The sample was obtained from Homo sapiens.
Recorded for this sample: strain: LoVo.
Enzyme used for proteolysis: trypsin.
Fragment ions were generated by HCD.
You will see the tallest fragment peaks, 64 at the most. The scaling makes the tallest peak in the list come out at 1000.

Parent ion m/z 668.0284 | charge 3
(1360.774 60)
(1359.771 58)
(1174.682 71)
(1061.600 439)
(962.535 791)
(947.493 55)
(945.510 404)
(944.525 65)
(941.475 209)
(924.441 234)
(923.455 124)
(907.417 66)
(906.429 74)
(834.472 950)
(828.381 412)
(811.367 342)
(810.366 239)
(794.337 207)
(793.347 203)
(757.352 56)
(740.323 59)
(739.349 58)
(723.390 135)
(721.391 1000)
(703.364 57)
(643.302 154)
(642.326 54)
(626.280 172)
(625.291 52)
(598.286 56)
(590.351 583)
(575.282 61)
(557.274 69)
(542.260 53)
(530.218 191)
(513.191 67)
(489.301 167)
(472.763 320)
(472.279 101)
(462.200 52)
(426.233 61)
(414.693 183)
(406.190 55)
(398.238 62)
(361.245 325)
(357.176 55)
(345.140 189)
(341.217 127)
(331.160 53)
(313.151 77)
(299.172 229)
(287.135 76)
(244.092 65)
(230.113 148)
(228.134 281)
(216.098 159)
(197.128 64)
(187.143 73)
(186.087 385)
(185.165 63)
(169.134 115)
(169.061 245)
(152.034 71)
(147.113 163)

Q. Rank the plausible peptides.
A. GQTNEINALVQLMTQTLK
Est. probability: 99%
Lower-ranked matches: nothing close

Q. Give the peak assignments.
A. 147.113 = y1 | 169.061 = b2-17 | 186.087 = b2 | 216.098 = int TN | 228.134 = int IN | 230.113 = int QT | 244.092 = int NE | 287.135 = b3 | 299.172 = int INA | 313.151 = int TQT-18 | 331.160 = int TQT | 341.217 = int LVQ | 345.140 = int TNE | 357.176 = int NEI | 361.245 = y3 | 398.238 = int NALV | 462.200 = int MTQT | 472.279 = y4-17 | 472.763 = y8-18^2+ | 489.301 = y4 | 513.191 = b5-17 | 530.218 = b5 | 590.351 = y5 | 625.291 = b6-18 | 626.280 = b6-17 | 643.302 = b6 | 721.391 = y6 | 739.349 = b7-18 | 740.323 = b7-17 | 757.352 = b7 | 810.366 = b8-18 | 811.367 = b8-17 | 828.381 = b8 | 834.472 = y7 | 923.455 = b9-18 | 924.441 = b9-17 | 941.475 = b9 | 944.525 = y8-18 | 945.510 = y8-17 | 962.535 = y8 | 1061.600 = y9 | 1174.682 = y10 | 1359.771 = y12 | 1360.774 = y12 isotope

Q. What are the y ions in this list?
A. y1, y3, y4, y5, y6, y7, y8, y9, y10 and y12.

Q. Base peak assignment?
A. The ion observed at m/z 721.391 is y6. It represents the last 6 residues (MTQTLK), charge 1+.

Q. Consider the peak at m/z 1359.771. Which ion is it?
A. m/z 1359.771 is y12: the last 12 residues (NALVQLMTQTLK), charge 1+.

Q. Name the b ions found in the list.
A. b2, b3, b5, b6, b7, b8 and b9.